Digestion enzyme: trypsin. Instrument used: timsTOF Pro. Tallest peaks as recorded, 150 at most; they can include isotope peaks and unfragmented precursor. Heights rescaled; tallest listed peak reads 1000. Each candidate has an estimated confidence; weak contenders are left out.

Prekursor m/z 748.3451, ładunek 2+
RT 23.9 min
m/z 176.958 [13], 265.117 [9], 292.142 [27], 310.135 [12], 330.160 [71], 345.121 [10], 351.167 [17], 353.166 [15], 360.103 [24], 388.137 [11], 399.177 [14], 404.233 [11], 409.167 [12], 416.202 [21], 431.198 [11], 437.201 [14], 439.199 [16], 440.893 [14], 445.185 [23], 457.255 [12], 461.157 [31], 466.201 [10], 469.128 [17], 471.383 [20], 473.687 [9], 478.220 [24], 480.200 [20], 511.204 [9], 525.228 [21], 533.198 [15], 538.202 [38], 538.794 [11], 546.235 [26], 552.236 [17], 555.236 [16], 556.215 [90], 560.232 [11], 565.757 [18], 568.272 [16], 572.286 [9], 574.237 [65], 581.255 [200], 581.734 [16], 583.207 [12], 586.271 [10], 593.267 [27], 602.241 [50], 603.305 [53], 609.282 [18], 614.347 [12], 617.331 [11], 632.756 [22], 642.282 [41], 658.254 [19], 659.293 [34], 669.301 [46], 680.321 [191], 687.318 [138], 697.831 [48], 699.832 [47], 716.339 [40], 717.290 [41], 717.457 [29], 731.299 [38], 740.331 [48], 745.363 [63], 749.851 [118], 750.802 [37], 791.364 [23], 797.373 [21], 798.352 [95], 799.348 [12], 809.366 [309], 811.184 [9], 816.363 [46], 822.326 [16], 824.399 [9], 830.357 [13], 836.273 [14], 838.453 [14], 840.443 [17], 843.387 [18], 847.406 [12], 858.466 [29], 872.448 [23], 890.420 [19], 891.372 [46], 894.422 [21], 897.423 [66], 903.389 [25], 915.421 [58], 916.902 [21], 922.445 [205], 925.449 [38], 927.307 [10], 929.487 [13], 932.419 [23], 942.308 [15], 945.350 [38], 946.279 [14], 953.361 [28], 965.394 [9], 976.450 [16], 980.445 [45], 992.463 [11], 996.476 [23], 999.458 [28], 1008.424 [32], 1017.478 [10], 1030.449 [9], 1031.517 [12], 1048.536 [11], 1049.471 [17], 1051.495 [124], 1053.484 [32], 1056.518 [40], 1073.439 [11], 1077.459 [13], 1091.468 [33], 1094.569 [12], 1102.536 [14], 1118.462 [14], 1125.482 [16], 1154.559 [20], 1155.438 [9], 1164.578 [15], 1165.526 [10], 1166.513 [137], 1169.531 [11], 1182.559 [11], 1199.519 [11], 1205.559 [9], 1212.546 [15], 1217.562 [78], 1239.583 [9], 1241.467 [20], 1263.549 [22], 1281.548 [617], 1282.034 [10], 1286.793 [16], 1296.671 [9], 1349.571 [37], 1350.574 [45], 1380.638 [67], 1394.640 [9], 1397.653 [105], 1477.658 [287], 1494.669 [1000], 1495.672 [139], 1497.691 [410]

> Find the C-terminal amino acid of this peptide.
K, that is, lysine.

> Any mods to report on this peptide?
Yes, the peptide is modified: oxidation on M12.

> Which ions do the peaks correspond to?
330.160 (b3); 351.167 (y3); 360.103 (internal-DDE); 445.185 (b4); 480.200 (y4); 546.235 (a5); 556.215 (b5-H2O); 574.237 (b5); 581.255 (y5); 632.756 (y11-NH3++); 669.301 (b6-H2O); 680.321 (y6); 687.318 (b6); 697.831 (y12++); 716.339 (parent-CH4SO++); 745.363 (y7-CH4SO); 791.364 (y7-H2O); 798.352 (b7-H2O); 799.348 (b7-H2O iso1); 809.366 (y7); 816.363 (b7); 897.423 (b8-H2O); 915.421 (b8); 922.445 (y8); 1051.495 (y9); 1166.513 (y10); 1263.549 (y11-H2O); 1281.548 (y11); 1349.571 (b12); 1350.574 (b12 iso1); 1394.640 (y12); 1495.672 (parent)

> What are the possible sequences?
TIDDELEVTEGM[Oxidation]K (99%)